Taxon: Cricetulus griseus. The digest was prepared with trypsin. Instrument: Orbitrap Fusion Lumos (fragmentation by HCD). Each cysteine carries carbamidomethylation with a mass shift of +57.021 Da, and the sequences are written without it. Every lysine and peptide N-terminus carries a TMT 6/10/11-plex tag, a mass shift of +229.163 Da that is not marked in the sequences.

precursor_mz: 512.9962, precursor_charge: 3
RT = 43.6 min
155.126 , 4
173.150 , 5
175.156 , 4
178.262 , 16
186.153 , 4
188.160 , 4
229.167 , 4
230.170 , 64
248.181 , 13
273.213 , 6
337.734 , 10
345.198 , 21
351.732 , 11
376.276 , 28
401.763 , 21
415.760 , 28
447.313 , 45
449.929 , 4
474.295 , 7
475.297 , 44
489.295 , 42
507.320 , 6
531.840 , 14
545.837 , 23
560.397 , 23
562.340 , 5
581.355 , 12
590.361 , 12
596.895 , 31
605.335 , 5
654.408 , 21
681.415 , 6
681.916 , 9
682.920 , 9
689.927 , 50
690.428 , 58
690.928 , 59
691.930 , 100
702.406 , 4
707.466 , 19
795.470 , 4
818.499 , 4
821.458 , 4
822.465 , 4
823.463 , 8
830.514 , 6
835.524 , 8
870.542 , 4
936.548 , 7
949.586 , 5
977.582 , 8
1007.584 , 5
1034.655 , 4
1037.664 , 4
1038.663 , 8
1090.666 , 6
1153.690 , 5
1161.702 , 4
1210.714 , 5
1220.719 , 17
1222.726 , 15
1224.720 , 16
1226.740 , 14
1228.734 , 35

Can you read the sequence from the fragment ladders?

The precursor ion at m/z 512.9962 carries charge 3+, so its neutral mass is 1535.967 Da.

y ions: C-terminus first, starting mass water plus a proton (19.018):
y1 376.276: +357.258 = K(+229.16)
y2 447.313: +71.037 = A
y3 560.397: +113.084 = L/I
y4 707.466: +147.069 = F
y5 835.524: +128.058 = Q
The last y ion falls 701.45 short of MH+, which corresponds to a gap (could be D + K(+229.16), after taking off the terminal +229.16, in either order)

For the b series, read from the N-terminus and start from a proton (1.007):
b1 345.198: +344.191 = D with the terminal +229.16
b3 830.514: +485.316 = a gap (could be K(+229.16) + Q, in either order)
b4 977.582: +147.068 = F
b5 1090.666: +113.084 = L/I
b6 1161.702: +71.036 = A
From the last b ion to the whole peptide (MH+ - H2O): 357.26 = K(+229.16)

Across the two ladders, b 345.198 to the complement of y 835.524: 357.26 = K(+229.16)

Record: peptide DKQFIAK, matched; mass 1535.964 Da, calculated. Note that the steps do not separate L from I.

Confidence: 0.99
Assignments: 376.276 is y1, 447.313 is y2, 560.397 is y3, 707.466 is y4, 835.524 is y5, 596.895 is y6^2, 345.198 is b1, 351.732 is b2^2, 830.514 is b3, 415.760 is b3^2, 977.582 is b4, 489.295 is b4^2, 1090.666 is b5, 545.837 is b5^2, 1161.702 is b6, 581.355 is b6^2, 818.499 is y5-NH3, 949.586 is a4, 507.320 is precursor-NH3^3, 230.170 is cleaved tag